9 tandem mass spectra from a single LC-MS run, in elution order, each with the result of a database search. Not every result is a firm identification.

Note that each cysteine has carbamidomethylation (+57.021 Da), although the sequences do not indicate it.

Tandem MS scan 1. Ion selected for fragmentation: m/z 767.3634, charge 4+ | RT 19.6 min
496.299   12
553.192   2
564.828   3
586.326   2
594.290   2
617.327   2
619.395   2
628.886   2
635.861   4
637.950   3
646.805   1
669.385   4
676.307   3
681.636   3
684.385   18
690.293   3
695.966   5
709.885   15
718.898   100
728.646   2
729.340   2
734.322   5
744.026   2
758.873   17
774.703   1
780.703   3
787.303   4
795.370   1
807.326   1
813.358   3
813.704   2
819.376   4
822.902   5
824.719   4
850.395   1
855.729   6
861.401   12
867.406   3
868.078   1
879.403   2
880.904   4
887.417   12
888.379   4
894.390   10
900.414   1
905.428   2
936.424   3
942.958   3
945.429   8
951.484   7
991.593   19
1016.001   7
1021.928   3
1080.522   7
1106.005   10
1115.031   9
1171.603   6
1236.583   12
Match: AALIQDQS(+79.97)EEEEEEEKHPPKPAKPEK (0.90)
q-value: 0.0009 | Taxon: Homo sapiens
Annotated peaks:
mz,ion
669.39,y6+
991.59,y9+
496.30,y9++
564.83,y10++
951.48,y16++
1016.00,y17++
1080.52,y18++
684.39,y12-H2O++
942.96,y16-NH3++
1115.03,y19-H3PO4++
1236.58,y21-H3PO4++
619.40,int PPKPAK

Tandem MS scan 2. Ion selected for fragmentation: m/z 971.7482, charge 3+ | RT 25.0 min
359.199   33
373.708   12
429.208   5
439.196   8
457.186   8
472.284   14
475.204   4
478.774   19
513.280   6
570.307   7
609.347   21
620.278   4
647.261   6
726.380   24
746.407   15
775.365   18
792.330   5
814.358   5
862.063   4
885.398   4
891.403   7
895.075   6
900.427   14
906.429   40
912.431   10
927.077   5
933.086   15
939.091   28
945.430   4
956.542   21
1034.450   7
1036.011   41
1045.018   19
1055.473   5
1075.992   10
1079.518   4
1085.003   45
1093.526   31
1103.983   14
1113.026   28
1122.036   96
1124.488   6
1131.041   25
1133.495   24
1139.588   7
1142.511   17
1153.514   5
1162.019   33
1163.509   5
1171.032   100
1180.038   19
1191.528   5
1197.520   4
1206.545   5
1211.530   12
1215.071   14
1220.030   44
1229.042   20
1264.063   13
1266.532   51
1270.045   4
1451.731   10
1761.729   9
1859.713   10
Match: S(+79.97)GSGSVGN(+0.98)GSSRYSPSQNS(+79.97)PIHHIPSR (0.90)
Taxon: Homo sapiens
Annotated peaks:
mz,ion
359.20,y3+
472.28,y4+
609.35,y5+
746.41,y6+
373.71,y6++
956.54,y8+
478.77,y8++
775.37,y13++
900.43,y15++
1180.04,y21++
513.28,y9-H3PO4++
1139.59,y10-H3PO4+
570.31,y10-H3PO4++
1451.73,y13-H3PO4+
726.38,y13-H3PO4++
891.40,y15-H2O++
1045.02,y19-H3PO4++
1085.00,y19-H2O++
1142.51,y20-H2O++
1131.04,y21-H3PO4++
1171.03,y21-H2O++
1264.06,y23-H2O++
1266.53,b14-H3PO4+
1859.71,b19-H3PO4+
1103.98,b22-H3PO4++
1229.04,b24-H3PO4++
939.09,prec-H3PO4+++

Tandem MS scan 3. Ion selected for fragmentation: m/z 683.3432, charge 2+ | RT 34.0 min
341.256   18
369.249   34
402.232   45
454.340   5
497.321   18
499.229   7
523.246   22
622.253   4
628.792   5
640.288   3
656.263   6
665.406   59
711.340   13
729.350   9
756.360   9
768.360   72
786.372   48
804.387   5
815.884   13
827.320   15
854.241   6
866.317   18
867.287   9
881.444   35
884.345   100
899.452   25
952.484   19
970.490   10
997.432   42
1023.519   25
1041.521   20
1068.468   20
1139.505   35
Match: LLAALGGNSS(+79.97)PSAK (0.80); or LLAALGGNS(+79.97)SPSAK (0.15)
Taxon: Homo sapiens
Annotated peaks, assuming the first:
mz,ion
402.23,y4+
656.26,y6+
827.32,y8+
884.35,y9+
997.43,y10+
1068.47,y11+
1139.51,y12+
369.25,b4+
729.35,y8-H3PO4+
786.37,y9-H3PO4+
899.45,y10-H3PO4+
970.49,y11-H3PO4+
1041.52,y12-H3PO4+
341.26,a4+

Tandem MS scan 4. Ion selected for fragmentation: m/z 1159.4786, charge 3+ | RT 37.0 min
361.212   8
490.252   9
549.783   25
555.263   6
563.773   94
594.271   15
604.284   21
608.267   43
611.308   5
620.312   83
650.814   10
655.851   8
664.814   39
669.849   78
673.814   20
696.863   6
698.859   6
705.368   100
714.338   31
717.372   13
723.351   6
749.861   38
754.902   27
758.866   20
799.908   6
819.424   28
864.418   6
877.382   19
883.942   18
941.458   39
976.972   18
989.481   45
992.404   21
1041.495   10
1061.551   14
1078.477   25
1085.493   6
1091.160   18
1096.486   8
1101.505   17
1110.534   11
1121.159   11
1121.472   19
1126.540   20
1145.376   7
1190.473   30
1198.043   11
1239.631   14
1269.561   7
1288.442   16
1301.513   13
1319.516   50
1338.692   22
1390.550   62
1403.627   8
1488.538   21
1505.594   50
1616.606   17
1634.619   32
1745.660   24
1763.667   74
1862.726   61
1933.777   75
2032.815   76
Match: GPPTQELDRDSEEEEEEDDEDGEDEEEVPK via the M+1 peak (0.55)
Annotated peaks:
mz,ion
1390.55,y12+
1505.59,y13+
1634.62,y14+
1763.67,y15+
1319.52,y22++
555.26,b10++
1616.61,b28++
1488.54,y13-NH3+
1745.66,y15-H2O+
705.37,b7-H2O+

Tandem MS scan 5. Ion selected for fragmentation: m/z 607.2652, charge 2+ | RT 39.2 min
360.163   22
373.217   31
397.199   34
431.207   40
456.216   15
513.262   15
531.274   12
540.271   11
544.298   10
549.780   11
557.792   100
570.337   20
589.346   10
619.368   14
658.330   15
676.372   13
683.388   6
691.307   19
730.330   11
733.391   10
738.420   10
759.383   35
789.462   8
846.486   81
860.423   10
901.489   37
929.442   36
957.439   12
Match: SVS(+79.97)TTNIAGHF (0.55); or S(+79.97)VSTTNIAGHF (0.40)
Taxon: Homo sapiens
Annotated peaks, assuming the first:
mz,ion
360.16,y3+
431.21,y4+
544.30,y5+
658.33,y6+
759.38,y7+
860.42,y8+
929.44,y9-H3PO4+

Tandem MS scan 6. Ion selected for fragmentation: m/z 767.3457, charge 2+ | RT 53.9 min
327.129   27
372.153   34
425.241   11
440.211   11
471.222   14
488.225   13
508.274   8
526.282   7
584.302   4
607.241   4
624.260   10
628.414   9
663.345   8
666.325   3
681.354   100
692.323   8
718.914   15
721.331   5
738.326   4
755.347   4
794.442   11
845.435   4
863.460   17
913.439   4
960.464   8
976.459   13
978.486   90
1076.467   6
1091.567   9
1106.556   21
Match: ETNLDS(+79.97)LPLVDTH (0.99)
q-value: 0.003 | Taxon: Homo sapiens
Annotated peaks:
mz,ion
372.15,y3+
471.22,y4+
584.30,y5+
681.35,y6+
794.44,y7+
1076.47,y9+
663.35,y6-H2O+
863.46,y8-H3PO4+
978.49,y9-H3PO4+
1091.57,y10-H3PO4+
327.13,b3-H2O+
440.21,b4-H2O+
755.35,b7-H3PO4+
425.24,int PLVD

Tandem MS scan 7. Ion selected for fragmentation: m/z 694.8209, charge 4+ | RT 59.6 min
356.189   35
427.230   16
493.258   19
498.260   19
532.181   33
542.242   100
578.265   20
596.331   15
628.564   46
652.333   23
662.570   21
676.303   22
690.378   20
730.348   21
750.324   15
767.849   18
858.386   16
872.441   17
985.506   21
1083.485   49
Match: AAAAAAAATM(+15.99)ALAAPSS(+79.97)PTPES(+79.97)PTMLTK via the M+1 peak (0.40); or AAAAAAAATM(+15.99)ALAAPS(+79.97)SPTPES(+79.97)PTMLTK via the M+1 peak (0.10)
Annotated peaks, assuming the first:
mz,ion
690.38,y6+
1083.49,y9+
542.24,y9++
356.19,b5+
427.23,b6+
498.26,b7+
985.51,y9-H3PO4+
493.26,y9-H3PO4++
767.85,y14-H3PO4++
652.33,b9-H2O+

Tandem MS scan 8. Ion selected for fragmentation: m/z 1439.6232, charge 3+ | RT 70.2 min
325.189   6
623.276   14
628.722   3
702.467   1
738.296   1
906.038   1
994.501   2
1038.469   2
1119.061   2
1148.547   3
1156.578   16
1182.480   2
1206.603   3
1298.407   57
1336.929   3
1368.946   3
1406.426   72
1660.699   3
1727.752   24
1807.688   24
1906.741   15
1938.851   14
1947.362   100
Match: NPLPNIDHELQELLIDRGEDVPS(+79.97)EEEEEEEN(+0.98)GFEDR via the M+1 peak (0.60)
Annotated peaks:
mz,ion
623.28,y5+
738.30,y6+
325.19,b3+
1156.58,b20++
1807.69,y15-H3PO4+
1906.74,y16-H3PO4+
1182.48,y20-H3PO4++
1727.75,y29-H3PO4++
1938.85,y32-H2O++
1947.36,y33-H3PO4++

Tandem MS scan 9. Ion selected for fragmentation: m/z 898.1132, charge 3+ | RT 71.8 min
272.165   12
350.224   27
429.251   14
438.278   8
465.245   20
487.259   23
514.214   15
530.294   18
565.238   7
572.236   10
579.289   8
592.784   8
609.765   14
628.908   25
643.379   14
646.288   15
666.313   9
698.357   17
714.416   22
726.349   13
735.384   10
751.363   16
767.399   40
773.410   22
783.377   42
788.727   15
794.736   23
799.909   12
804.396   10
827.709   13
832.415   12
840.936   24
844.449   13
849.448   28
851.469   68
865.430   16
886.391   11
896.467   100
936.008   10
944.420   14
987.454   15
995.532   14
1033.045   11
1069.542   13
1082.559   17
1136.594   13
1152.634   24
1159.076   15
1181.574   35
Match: VIHDNFGIVEGLM(+15.99)TTVHAITAT(+79.97)QK via the M+1 peak (0.70); or VIHDNFGIVEGLM(+15.99)TTVHAIT(+79.97)ATQK via the M+1 peak (0.30)
Taxon: Homo sapiens
Annotated peaks, assuming the first:
mz,ion
350.22,b3+
465.25,b4+
579.29,b5+
726.35,b6+
783.38,b7+
896.47,b8+
995.53,b9+
1181.57,b11+
429.25,y4-H3PO4+
530.29,y5-H3PO4+
643.38,y6-H3PO4+
714.42,y7-H3PO4+
851.47,y8-H3PO4+
1152.63,y11-H3PO4+
735.38,y14-H3PO4++
799.91,y15-H3PO4++
849.45,y16-H3PO4++

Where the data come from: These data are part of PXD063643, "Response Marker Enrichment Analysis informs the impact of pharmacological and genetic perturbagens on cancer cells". The sample was sourced from Homo sapiens. This study builds and validates an enrichment method, Response Marker Enrichment Analysis, for inferring the effects of drugs on cancer cells from proteomics data. In this phosphoproteomics set, three acute myeloid leukaemia cell lines (P31/FUJ, MV4-11, HL-60) were treated with cytarabine for 2, 6 or 24 hours or left as controls, in triplicate, to build compound activity marker signatures. Sample conditions: strain: P31/FUJ; material: acute myeloid leukaemia cell line cells; health: acute myeloid leukaemia; treatment: cytarabine; dose: 2 µM; time: 24 h; extract: phosphopeptide enrichment (TiO2). The digest was prepared with trypsin. The instrument used was Q Exactive.